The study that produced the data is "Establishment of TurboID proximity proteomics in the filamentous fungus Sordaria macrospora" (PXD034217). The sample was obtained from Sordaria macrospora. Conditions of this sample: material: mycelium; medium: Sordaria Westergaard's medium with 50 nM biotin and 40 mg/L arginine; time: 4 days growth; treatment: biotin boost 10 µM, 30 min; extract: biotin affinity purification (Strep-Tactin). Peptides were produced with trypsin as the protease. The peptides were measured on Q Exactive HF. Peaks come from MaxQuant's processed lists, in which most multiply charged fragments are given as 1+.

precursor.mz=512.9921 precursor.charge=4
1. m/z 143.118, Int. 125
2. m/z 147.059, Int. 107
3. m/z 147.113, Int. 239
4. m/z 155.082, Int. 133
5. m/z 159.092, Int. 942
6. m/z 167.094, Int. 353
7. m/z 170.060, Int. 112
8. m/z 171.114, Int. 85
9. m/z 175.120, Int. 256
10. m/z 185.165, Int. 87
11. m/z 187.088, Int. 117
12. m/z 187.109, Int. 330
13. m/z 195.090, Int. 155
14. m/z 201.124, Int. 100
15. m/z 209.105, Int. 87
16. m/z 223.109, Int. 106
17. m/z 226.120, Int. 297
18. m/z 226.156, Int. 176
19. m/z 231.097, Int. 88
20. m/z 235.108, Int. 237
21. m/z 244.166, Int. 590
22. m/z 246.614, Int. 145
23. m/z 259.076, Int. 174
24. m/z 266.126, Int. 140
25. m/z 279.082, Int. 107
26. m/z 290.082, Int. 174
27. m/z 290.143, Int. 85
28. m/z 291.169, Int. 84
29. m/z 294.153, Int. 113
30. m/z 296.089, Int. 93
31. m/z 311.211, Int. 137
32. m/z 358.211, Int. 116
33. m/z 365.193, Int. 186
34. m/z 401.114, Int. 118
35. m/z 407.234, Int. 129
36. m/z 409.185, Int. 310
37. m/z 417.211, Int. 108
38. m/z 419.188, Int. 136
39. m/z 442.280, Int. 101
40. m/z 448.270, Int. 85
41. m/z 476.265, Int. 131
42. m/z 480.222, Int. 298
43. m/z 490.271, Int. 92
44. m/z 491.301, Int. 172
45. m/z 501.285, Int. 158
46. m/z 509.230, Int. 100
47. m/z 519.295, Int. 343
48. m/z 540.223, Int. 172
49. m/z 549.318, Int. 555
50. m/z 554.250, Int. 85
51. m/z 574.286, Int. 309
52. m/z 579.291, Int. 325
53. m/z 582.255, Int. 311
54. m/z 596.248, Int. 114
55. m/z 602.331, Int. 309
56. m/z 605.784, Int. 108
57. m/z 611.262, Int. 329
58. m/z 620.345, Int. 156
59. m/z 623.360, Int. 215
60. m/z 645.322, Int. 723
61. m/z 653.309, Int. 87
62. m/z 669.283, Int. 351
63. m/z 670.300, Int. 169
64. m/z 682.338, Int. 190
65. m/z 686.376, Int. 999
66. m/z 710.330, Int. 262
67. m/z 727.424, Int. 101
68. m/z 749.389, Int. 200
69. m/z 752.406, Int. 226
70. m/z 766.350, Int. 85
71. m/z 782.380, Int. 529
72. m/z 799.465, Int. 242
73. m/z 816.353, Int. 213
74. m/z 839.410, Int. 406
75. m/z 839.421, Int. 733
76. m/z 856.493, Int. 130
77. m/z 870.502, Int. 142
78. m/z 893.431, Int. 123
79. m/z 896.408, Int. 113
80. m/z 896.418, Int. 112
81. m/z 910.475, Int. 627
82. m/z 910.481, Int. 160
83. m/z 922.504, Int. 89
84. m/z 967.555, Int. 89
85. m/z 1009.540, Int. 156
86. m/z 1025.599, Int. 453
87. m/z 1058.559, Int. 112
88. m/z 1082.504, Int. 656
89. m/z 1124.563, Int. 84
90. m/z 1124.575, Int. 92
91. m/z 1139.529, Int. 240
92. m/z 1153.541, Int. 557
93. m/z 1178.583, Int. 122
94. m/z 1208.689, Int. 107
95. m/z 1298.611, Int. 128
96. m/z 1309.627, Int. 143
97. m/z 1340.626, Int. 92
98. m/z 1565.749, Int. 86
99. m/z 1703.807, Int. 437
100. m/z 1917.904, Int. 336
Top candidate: MDVH(cam)AVWAGWGHASENPK
Chance of being right: 0.60
Alternative assignments: MD(cam)VHAVWAGWGHASENPK (prob. 0.25)
Localization is not certain.
Species: Sordaria macrospora
Ions assigned (best match): Imm-W = 159.092 | y6 = 645.322 | y10 = 1082.504 | y2 = 244.166 | y11 = 1153.541 | y7 = 782.380 | y15 = 1703.807 | y8 = 839.410 | y17 = 1917.904 | b5 = 611.262 | internal DVH(cam) = 409.185 | y5 = 574.286 | internal DVH(cam)A = 480.222 | b6 = 710.330 | y1 = 147.113 | a6 = 682.338 | internal VH(cam)A = 365.193 | y2-H2O = 226.156 | b4 = 540.223 | internal GHA = 266.126 | y16-NH3++ = 893.431 | y3 = 358.211 | b7 = 896.408 | b10++ = 605.784